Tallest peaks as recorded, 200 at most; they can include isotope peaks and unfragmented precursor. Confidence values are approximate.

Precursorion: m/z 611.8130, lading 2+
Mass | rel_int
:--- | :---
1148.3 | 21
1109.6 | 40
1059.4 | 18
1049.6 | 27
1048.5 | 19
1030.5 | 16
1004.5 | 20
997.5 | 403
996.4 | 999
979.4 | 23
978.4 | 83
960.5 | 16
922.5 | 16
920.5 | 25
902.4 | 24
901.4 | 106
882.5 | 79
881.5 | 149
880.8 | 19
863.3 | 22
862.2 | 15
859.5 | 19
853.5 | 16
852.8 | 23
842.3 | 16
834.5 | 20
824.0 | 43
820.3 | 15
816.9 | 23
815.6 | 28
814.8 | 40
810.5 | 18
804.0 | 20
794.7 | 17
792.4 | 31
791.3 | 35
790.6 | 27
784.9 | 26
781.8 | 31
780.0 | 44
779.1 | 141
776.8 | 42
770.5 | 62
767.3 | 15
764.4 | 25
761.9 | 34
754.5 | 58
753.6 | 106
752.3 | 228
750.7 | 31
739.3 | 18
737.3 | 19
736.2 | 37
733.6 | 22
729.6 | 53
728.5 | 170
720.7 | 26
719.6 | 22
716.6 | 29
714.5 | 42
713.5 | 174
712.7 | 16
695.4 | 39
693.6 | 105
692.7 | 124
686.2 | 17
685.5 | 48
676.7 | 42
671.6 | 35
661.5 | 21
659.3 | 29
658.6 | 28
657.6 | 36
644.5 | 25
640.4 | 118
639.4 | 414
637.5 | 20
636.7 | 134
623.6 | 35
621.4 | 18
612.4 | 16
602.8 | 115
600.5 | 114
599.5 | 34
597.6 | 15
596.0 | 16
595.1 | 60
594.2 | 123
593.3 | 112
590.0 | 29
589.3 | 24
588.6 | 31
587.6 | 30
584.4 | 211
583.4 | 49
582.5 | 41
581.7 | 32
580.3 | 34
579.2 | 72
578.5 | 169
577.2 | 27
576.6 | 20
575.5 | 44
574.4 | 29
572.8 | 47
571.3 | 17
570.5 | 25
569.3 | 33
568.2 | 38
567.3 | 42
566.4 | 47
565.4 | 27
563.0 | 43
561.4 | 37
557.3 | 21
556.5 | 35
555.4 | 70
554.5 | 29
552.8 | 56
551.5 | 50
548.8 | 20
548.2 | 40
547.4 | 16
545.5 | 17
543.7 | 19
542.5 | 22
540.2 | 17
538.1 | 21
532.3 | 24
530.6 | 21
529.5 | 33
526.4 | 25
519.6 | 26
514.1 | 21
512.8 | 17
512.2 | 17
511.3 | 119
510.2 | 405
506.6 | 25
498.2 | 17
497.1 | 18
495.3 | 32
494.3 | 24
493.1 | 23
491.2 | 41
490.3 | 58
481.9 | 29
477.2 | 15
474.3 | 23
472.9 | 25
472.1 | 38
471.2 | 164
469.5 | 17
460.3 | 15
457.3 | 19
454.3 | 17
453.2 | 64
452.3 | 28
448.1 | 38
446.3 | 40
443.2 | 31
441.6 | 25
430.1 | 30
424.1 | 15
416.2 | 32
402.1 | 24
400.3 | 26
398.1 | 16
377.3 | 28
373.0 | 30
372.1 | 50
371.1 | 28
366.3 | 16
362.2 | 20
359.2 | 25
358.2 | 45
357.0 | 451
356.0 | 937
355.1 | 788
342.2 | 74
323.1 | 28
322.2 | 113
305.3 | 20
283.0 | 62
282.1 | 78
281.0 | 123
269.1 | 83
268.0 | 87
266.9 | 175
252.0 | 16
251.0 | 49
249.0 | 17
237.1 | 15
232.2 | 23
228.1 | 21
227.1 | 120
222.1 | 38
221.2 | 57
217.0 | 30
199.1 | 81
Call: IIDELEGMFR (very high)
PTMs: none | Molecular formula: C54H87N13O17S | Calculated monoisotopic mass: 1221.6064 Da | Mass error: +4.2 ppm | Intensity explained: 33% | Neutral mass: 1221.611 Da | Stretches of unproven order: G7-M8, F9-R10
Matched peaks: 322.2 is y2, 510.2 is y4, 639.4 is y5, 752.3 is y6, 881.5 is y7, 996.4 is y8, 1109.6 is y9, 227.1 is b2, 342.2 is b3, 471.2 is b4, 584.4 is b5, 713.5 is b6, 901.4 is b8, 978.4 is y8-H2O, 199.1 is a2, 443.2 is a4, 602.8 is p-H2O++, 472.1 is b4 isotope, 511.3 is y4 isotope, 640.4 is y5 isotope, 714.5 is b6 isotope, 882.5 is y7 isotope, 902.4 is b8 isotope, 997.5 is y8 isotope

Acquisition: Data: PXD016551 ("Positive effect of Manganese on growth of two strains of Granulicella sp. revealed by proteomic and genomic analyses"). The origin of the sample is Granulicella sp. Experimental condition: strain: 5B5; genome: CP046444; material: cells (cytosolic protein extract); time: day 4 of growth; medium: PSYL5 medium. Enzyme used for proteolysis: trypsin. Fragmentation: CID; instrument: LTQ Orbitrap Velos. Fragment tolerance: 0.5 m/z.